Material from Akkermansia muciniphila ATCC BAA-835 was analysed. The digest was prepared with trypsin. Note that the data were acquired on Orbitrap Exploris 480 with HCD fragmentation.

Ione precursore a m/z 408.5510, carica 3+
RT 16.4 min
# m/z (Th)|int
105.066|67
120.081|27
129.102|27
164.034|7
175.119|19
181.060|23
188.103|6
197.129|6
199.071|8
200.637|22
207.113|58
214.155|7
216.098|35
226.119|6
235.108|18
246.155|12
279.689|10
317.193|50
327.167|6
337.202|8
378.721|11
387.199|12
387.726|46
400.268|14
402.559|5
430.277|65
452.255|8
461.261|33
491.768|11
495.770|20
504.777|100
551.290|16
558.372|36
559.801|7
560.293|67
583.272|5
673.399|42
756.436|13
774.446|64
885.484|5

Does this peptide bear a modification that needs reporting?
No, none to report.

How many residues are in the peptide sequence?
11 residues in total.

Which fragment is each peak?
- 175.119: y1+ +R
- 246.155: y2+ +A
- 317.193: y3+ +A
- 430.277: y4+ +L
- 558.372: y5+ +K
- 279.689: y5++
- 673.399: y6+ +D
- 337.202: y6++
- 774.446: y7+ +T
- 387.726: y7++
- 461.261: y8++ +F
- 504.777: y9++ +S
- 216.098: b2+ +SQ
- 756.436: y7-H2O+
- 378.721: y7-H2O++
- 452.255: y8-H2O++
- 495.770: y9-H2O++
- 559.801: y10-H2O++
- 560.293: y10-NH3++
- 199.071: b2-NH3+
- 188.103: a2+
- 207.113: int. SF-CO
- 235.108: int. SF
- 120.081: F immonium

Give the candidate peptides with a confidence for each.
SQSFTDKLAAR
Certainty: 99%
Also possible: none close

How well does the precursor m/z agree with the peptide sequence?
The calculated m/z is 408.5508, so the error is +0.5 ppm.